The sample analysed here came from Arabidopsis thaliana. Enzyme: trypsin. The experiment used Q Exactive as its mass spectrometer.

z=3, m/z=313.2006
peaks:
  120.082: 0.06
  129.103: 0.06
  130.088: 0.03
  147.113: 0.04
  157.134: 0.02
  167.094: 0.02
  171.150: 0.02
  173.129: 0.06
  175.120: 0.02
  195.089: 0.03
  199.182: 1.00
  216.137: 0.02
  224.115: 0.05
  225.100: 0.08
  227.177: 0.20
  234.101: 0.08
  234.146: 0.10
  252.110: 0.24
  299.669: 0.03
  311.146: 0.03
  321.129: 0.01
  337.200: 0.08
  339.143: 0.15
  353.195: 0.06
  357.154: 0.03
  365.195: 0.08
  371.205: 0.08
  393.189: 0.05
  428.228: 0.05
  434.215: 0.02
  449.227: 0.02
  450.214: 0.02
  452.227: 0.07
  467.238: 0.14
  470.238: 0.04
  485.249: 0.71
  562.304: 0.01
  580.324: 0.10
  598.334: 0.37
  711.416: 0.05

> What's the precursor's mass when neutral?
936.580 Da, from (m/z − 1.00728) × 3.

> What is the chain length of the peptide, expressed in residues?
Residues: 9.

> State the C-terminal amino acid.
Lysine, symbol K.

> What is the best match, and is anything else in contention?
1. LLLIGGHSK (0.99)

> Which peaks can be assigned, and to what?
y1-H2O	129.103
y1-NH3	130.088
y1	147.113
int(GH-CO)	167.094
int(GH)	195.089
a2	199.182
y2-H2O	216.137
int(HS)	225.100
b2	227.177
y2	234.146
int(GGH)	252.110
y6 2+	299.669
int(GGHS)	339.143
y3-H2O	353.195
int(IGGH)	365.195
y3	371.205
y4	428.228
y5-H2O	467.238
y5	485.249
y6-H2O	580.324
y6	598.334
y7	711.416

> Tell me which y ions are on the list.
y1, y2, y3, y4, y5, y6 and y7.